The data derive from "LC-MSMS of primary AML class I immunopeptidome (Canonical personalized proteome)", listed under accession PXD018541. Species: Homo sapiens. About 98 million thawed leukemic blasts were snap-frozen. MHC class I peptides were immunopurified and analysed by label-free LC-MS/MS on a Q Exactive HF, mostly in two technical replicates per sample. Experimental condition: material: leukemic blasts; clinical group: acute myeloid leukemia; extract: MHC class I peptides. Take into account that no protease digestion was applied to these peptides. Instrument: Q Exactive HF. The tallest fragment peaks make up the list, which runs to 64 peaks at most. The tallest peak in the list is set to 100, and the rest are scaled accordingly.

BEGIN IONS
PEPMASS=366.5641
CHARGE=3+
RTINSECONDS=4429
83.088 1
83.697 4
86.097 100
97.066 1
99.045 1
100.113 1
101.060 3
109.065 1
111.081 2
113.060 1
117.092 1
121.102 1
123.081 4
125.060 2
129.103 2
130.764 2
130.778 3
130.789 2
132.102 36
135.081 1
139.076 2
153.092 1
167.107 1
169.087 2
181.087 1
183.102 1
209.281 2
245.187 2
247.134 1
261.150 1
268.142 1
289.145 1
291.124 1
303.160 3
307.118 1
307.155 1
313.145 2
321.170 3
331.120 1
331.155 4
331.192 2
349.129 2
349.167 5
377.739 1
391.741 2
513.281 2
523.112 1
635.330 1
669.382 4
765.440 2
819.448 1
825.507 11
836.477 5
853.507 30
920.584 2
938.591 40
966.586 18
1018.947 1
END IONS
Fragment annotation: {"y1": 132.102, "y2": 245.187, "b4": 513.281, "b5": 669.382, "b6 2+": 391.741, "b7": 853.507, "b8": 966.586, "b2-NH3": 268.142, "b6-NH3": 765.440, "b7-NH3": 836.477, "a7": 825.507, "a8": 938.591, "Imm-L/I": 86.097}
Shortlist:
  QRIDRLALL (confident, 99%)
Modified residues: none; Calculated monoisotopic mass: 1096.6717 Da; Precursor mass error: -1.1 ppm; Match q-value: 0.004; Taxon: Homo sapiens; Observed mass: 1096.670 Da; Order taken from the database: Q1-D4